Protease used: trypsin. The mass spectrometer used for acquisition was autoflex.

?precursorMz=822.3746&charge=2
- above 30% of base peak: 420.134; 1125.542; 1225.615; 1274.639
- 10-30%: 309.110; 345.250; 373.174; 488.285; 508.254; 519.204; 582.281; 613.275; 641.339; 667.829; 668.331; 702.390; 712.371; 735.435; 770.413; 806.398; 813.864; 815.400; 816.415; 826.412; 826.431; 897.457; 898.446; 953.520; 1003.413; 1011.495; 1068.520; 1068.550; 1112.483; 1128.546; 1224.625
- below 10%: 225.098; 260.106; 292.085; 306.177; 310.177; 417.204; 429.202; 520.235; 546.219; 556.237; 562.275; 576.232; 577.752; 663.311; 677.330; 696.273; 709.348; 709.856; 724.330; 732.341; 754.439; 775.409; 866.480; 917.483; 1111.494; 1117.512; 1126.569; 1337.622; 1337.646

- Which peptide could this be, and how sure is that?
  {"C(+57.02)MQVGGNANATAFFR": "99%"}

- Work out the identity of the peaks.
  {"1125.542": "y11", "420.134": "b3", "668.331": "y13-17(2+)", "1224.625": "y12", "813.864": "precursor-17(2+)", "826.412": "y7", "1068.520": "y10", "897.457": "y8", "519.204": "b4", "641.339": "y5", "712.371": "y6", "1011.495": "y9", "667.829": "y13-18(2+)", "1003.413": "b10", "576.232": "b5"}

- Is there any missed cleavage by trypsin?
  No missed cleavages.

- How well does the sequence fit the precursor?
  Theoretical m/z = 822.3745, thus error = +0.1 ppm.

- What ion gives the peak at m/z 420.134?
  m/z 420.134 is labelled b3, which refers to the first 3 residues (CMQ), charge 1+.

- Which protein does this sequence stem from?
  ADP-ribosylation factor GTPase-activating protein 2 (ARFGAP2, Q8N6H7), residues 79 to 93.